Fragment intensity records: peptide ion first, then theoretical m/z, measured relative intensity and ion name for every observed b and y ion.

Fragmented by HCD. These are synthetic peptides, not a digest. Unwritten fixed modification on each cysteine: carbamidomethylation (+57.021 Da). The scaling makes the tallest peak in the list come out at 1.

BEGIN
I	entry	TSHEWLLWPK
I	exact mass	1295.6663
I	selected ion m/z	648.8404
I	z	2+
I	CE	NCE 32
# peak_mz|int|ion
1150.568|0.03|b9
1108.594|0.05|y8
1053.515|0.10|b8
971.535|0.20|y7
867.436|0.31|b7
842.492|0.17|y6
754.352|0.22|b6
656.413|0.06|y5
598.317|0.11|y9^2
554.801|0.51|y8^2
543.329|0.05|y4
455.188|0.17|b4
430.245|0.20|y3
326.146|0.13|b3
244.166|1.00|y2
189.087|0.03|b2
147.113|0.19|y1
END

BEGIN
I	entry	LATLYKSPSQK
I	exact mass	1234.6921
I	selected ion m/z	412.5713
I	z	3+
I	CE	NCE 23
# peak_mz|int|ion
837.446|0.09|y7
674.383|0.05|y6
562.324|0.45|b5
561.811|0.79|y10^2
546.288|0.11|y5
526.293|1.00|y9^2
475.769|0.12|y8^2
459.256|0.08|y4
419.227|0.13|y7^2
362.203|0.01|y3
337.695|0.02|y6^2
286.176|0.03|b3
273.648|0.03|y5^2
230.132|0.02|y4^2
185.128|0.19|b2
147.113|0.02|y1
END

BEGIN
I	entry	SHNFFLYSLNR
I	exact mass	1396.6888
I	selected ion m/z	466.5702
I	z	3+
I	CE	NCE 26
# peak_mz|int|ion
909.425|0.02|b7
765.425|0.13|y6
746.362|0.33|b6
652.341|0.89|y5
633.278|0.55|b5
489.278|1.00|y4
486.210|0.34|b4
455.216|0.01|b7^2
402.246|0.25|y3
373.685|0.01|b6^2
339.141|0.09|b3
326.674|0.12|y5^2
317.143|0.03|b5^2
289.162|0.14|y2
245.143|0.04|y4^2
225.098|0.11|b2
175.119|0.06|y1
END

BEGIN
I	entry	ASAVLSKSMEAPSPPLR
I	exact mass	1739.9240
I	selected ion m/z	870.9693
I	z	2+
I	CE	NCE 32
# peak_mz|int|ion
1412.757|0.27|y13
1299.673|0.63|y12
1259.630|0.03|b13
1212.641|0.28|y11
1084.546|1.00|y10
1075.545|0.13|b11
1004.508|0.09|b10
997.514|0.29|y9
866.473|0.29|y8
791.935|0.14|y15^2
756.416|0.12|y14^2
744.425|0.13|b8
737.430|0.43|y7
706.882|0.18|y13^2
666.393|0.61|y6
657.393|0.03|b7
650.340|0.16|y12^2
606.824|0.08|y11^2
569.341|0.02|y5
529.298|0.07|b6
482.309|0.20|y4
442.266|0.17|b5
329.182|0.44|b4
230.114|0.18|b3
175.119|0.08|y1
159.076|0.02|b2
END

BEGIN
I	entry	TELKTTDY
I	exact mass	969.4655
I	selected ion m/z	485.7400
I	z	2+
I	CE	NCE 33
# peak_mz|int|ion
869.425|0.08|y7
789.399|0.17|b7
740.383|0.50|y6
627.298|0.24|y5
573.324|0.07|b5
499.203|0.09|y4
472.277|0.06|b4
344.182|0.05|b3
297.108|0.16|y2
231.098|0.57|b2
182.081|1.00|y1
END

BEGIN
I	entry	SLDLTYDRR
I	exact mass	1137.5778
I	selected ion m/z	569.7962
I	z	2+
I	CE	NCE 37
# peak_mz|int|ion
964.473|0.04|b8
938.469|0.05|y7
823.442|0.03|y6
808.372|0.02|b7
710.358|0.08|y5
693.345|0.35|b6
609.310|0.04|y4
530.282|0.05|b5
526.280|0.08|y8^2
469.738|0.14|y7^2
446.247|0.03|y3
412.225|1.00|y6^2
355.683|0.12|y5^2
331.220|0.52|y2
316.150|0.76|b3
305.159|0.05|y4^2
201.123|0.51|b2
175.119|0.61|y1
END

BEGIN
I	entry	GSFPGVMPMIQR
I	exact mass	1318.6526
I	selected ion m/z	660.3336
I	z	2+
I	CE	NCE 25
# peak_mz|int|ion
1028.538|0.22|y9
931.485|0.10|y8
874.464|0.03|y7
775.395|0.21|y6
676.312|0.04|b7
644.355|0.26|y5
631.823|0.02|y11^2
588.307|0.18|y10^2
545.272|0.03|b6
514.773|1.00|y9^2
389.182|0.01|b4
303.178|0.01|y2
292.129|0.01|b3
175.119|0.02|y1
END

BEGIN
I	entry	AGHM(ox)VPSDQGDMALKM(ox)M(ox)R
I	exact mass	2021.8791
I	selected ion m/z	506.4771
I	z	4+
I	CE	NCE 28
# peak_mz|int|ion
912.446|0.03|y7
811.340|0.11|b8
781.406|0.07|y6
756.336|0.19|y13^2
710.369|0.20|y5
707.810|0.33|y12^2
696.313|0.10|b7
664.294|0.44|y11^2
606.780|0.36|y10^2
597.285|0.15|y4
542.751|0.81|y9^2
514.240|0.20|y8^2
512.229|1.00|b5
504.560|0.33|y13^3
470.203|0.08|b9^2
469.190|0.13|y3
456.727|0.21|y7^2
413.160|0.31|b4
406.174|0.14|b8^2
404.856|0.04|y10^3
391.207|0.12|y6^2
355.688|0.07|y5^2
348.660|0.10|b7^2
305.144|0.21|b6^2
266.125|0.16|b3
256.618|0.04|b5^2
175.119|0.04|y1
129.066|0.01|b2
END

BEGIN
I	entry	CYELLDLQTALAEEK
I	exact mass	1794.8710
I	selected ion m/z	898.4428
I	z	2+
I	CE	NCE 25
# peak_mz|int|ion
1472.784|0.33|y13
1391.688|0.02|b12
1343.742|0.41|y12
1320.650|0.04|b11
1230.658|0.73|y11
1207.566|0.02|b10
1136.529|0.02|b9
1117.573|1.00|y10
1035.482|0.05|b8
1002.547|0.33|y9
907.423|0.10|b7
889.463|0.52|y8
794.339|0.18|b6
761.404|0.26|y7
736.896|0.01|y13^2
679.312|0.21|b5
660.356|0.12|y6
589.319|0.15|y5
566.228|0.46|b4
476.235|0.21|y4
453.144|0.81|b3
405.198|0.09|y3
324.101|0.40|b2
276.155|0.07|y2
147.113|0.02|y1
END

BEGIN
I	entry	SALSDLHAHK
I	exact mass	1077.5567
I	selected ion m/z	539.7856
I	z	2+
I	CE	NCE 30
# peak_mz|int|ion
932.458|0.17|b9
920.495|0.35|y8
807.411|1.00|y7
795.400|0.09|b8
724.362|0.08|b7
720.379|0.27|y6
605.352|0.21|y5
496.270|0.19|y9^2
492.268|0.19|y4
474.219|0.06|b5
466.733|0.04|b9^2
460.751|0.85|y8^2
404.209|0.20|y7^2
360.693|0.06|y6^2
359.193|0.06|b4
355.209|0.17|y3
284.172|0.16|y2
272.160|0.21|b3
159.076|0.52|b2
147.113|0.39|y1
END

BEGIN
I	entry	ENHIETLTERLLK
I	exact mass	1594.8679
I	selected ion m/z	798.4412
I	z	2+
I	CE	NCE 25
# peak_mz|int|ion
1215.731|0.50|y10
1102.647|0.93|y9
973.604|0.36|y8
872.556|0.21|y7
759.472|0.29|y6
733.920|0.36|y12^2
725.388|0.86|b12^2
724.326|0.07|b6
676.898|1.00|y11^2
668.846|0.50|b11^2
623.278|0.29|b5
608.369|0.07|y10^2
529.382|0.07|y4
494.236|0.43|b4
381.152|0.71|b3
260.197|0.07|y2
147.113|0.14|y1
END

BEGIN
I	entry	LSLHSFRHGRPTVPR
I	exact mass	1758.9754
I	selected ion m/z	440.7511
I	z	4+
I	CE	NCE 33
# peak_mz|int|ion
655.365|0.02|y11^2
569.341|0.08|y5
549.638|1.00|y14^3
538.298|0.02|b5
520.627|0.33|y13^3
482.932|0.32|y12^3
460.265|0.04|y8^2
437.246|0.19|y11^3
408.235|0.02|y10^3
391.735|0.01|y7^2
272.172|0.02|y2
201.123|0.04|b2
175.119|0.06|y1
END